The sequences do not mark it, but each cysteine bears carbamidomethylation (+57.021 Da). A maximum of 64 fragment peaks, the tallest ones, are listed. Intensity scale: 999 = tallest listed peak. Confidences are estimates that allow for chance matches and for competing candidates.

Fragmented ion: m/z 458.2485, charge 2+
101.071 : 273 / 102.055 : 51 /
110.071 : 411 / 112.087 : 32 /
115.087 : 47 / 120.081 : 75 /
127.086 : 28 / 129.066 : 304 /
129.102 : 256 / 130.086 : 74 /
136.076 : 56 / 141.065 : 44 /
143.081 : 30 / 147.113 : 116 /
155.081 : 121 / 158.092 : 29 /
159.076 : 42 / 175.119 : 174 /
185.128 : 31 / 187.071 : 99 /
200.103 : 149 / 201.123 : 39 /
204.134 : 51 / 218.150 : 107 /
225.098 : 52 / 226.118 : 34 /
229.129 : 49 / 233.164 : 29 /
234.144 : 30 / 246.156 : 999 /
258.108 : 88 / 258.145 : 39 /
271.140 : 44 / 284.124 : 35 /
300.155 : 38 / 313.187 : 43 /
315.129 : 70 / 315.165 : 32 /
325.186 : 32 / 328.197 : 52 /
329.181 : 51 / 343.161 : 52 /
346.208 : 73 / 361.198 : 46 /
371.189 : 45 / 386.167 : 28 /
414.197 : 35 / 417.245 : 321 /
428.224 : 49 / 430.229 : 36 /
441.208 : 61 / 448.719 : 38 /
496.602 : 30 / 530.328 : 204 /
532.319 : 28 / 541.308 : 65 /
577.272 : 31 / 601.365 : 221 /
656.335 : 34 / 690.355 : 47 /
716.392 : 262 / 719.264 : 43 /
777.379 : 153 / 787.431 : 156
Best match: GAADAIAQAK (99%)
Modifications: none
Elemental formula: C38H66N12O14
Theoretical neutral mass: 914.4821 Da
Explained intensity: 47%
Cleavages seen: 8 of 9
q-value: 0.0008
Protein: Dihydropyrimidinase-related protein 4 (DPYSL4, O14531)
Position in protein: 259-268
Protein's organism: Homo sapiens
Residues the ladder does not order: G1-A2
Annotated peaks: y4 = 417.245; b2 = 129.066; a2 = 101.071; y7 = 716.392; y1-H2O = 129.102; y6 = 601.365; y5 = 530.328; y8 = 787.431; b3 = 200.103; y1 = 147.113; y2 = 218.150; int. AAD = 258.108; y1-NH3 = 130.086; y3 = 346.208; b4 = 315.129; y3-H2O = 328.197; y3-NH3 = 329.181; int. ADAI = 371.189; int. AQA = 271.140; int. IAQ = 313.187; y2-NH3 = 201.123; int. DAI = 300.155; b5 = 386.167

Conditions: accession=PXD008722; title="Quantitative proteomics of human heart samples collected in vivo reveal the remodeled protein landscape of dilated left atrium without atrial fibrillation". Derived from Homo sapiens. Proteins were digested with trypsin. Fragmentation by HCD; spectra measured on Q Exactive.